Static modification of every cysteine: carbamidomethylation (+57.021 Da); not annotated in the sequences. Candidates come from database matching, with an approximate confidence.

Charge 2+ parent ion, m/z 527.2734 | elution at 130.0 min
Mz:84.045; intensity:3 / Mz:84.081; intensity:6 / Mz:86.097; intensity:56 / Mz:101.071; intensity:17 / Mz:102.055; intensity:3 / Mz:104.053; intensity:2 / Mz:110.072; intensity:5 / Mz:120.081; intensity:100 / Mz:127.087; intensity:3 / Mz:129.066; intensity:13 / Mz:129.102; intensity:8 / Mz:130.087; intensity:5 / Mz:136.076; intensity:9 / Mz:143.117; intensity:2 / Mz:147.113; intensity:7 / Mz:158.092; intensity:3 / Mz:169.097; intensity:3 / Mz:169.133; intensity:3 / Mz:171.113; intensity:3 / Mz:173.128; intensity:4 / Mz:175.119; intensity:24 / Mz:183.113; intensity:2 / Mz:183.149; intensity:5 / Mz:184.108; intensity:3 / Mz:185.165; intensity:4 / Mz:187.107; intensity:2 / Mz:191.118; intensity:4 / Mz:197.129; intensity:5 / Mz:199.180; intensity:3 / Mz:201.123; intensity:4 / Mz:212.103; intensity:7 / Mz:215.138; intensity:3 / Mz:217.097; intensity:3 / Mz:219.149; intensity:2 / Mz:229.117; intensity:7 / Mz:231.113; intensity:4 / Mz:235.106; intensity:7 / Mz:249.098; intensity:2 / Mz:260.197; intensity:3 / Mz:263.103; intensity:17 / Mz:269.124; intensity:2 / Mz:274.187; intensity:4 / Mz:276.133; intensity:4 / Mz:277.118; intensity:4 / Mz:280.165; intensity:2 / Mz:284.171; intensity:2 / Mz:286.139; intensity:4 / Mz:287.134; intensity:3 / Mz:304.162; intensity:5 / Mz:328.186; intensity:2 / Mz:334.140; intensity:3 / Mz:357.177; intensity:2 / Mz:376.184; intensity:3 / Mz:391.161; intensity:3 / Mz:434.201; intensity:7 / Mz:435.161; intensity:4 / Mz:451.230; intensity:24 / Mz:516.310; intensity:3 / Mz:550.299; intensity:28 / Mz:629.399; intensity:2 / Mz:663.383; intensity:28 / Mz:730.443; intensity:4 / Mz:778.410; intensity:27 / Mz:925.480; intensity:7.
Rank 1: M[Oxidation]KDIVFQ[Deamidated]R
Reliability: 99%
Intensity explained: 61% | Cleavages seen: 6 of 7 | Protein: Cytochrome P450 4V2 (cyp-42a1, Q9U1R5) | Residues: 212-219 | Observed mass: 1052.532 Da | Stretches of unproven order: M1-K2
Fragment annotation: 84.081: immonium K-NH3, 86.097: immonium L/I, 104.053: immonium M, 120.081: immonium F, 158.092: y1-NH3, 175.119: y1, 201.123: internal DI-CO, 229.117: internal DI, 277.118: internal FQ[Deamidated], 287.134: y2-NH3, 304.162: y2, 328.186: internal DIV, 391.161: b3, 434.201: y3-NH3, 451.230: y3, 550.299: y4, 663.383: y5, 778.410: y6

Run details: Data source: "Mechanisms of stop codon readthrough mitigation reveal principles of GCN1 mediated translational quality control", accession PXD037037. Organisms in this study: Caenorhabditis elegans and Homo sapiens. Worm lysates were used for GFP-Trap or UV-crosslinked biotinylated-probe mRNA pull-down. Bound proteins were digested on-bead with the iST kit (trypsin) and measured label-free on a Q Exactive HF. The proteins were cleaved with trypsin. How were the spectra acquired? On Q Exactive HF, using HCD.